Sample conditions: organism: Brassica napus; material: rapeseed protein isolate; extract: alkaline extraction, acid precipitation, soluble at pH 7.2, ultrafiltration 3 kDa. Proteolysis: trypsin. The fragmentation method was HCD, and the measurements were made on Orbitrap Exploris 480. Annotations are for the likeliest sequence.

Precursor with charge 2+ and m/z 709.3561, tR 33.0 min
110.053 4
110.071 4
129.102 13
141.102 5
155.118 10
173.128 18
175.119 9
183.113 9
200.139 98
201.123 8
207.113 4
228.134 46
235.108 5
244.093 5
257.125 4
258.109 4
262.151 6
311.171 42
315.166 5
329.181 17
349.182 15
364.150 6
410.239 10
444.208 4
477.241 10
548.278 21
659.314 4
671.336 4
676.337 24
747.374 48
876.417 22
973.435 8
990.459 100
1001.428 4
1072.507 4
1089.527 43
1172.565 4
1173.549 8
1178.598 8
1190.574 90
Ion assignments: 175.12 = y1 +R, 262.15 = y2 +S, 349.18 = y3 +S, 477.24 = y4 +Q, 548.28 = y5 +A, 676.34 = y6 +Q, 747.37 = y7 +A, 876.42 = y8 +E, 990.46 = y9 +N, 1089.53 = y10 +V, 1190.57 = y11 +T, 228.13 = b2 +NI, 329.18 = b3 +T, 671.34 = b6 +VNE, 659.31 = y6-NH3, 973.44 = y9-NH3, 1072.51 = y10-NH3, 1172.57 = y11-H2O, 1173.55 = y11-NH3, 311.17 = b3-H2O, 410.24 = b4-H2O, 200.14 = a2, 173.13 = int(TV-CO), 183.11 = int(TV-H2O), 201.12 = int(TV), 244.09 = int(NE), 315.17 = int(TVN), 444.21 = int(TVNE)
Possible peptides:
1. NITVNEAQAQSSR | 0.99
Modifications: none; Calculated mass: 1416.6957 Da; Precursor mass error: +1.4 ppm; Intensity explained: 91%; Precursor neutral mass: 1416.698 Da; Order not shown by the fragments: N1-I2